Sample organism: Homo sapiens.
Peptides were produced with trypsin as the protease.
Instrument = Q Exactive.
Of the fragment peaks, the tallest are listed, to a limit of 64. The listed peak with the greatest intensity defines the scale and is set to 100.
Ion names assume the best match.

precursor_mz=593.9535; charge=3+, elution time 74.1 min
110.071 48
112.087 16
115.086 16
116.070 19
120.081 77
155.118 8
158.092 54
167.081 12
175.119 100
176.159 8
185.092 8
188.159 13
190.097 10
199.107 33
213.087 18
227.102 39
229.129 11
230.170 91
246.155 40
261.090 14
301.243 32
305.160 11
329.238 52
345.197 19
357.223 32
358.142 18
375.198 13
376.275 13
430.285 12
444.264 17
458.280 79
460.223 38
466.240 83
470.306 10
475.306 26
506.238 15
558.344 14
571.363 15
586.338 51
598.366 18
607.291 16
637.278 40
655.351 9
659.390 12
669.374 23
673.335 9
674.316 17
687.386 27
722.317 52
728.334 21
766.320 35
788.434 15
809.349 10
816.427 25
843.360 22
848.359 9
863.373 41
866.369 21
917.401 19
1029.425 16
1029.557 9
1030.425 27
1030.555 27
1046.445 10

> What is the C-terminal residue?
Arginine [R].

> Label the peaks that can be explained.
{"175.119": "y1", "246.155": "y2", "375.198": "y3", "506.238": "y4", "637.278": "y5", "766.320": "y6", "863.373": "y7", "329.238": "b1", "458.280": "b2", "586.338": "b3", "687.386": "b4", "816.427": "b5", "158.092": "y1-NH3", "229.129": "y2-NH3", "669.374": "b4-H2O", "301.243": "a1", "430.285": "a2", "558.344": "a3", "659.390": "a4", "788.434": "a5", "358.142": "internal-PEM", "112.087": "immonium R-NH3", "230.170": "intact tag"}

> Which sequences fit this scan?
{"(tmt)-VEQTETPEMMEAR": "99%"}

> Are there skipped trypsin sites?
It has none.

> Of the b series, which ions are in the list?
b1, b2, b3, b4 and b5.

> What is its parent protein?
DNA mismatch repair protein Msh6 (MSH6, P52701), residues 483 to 495.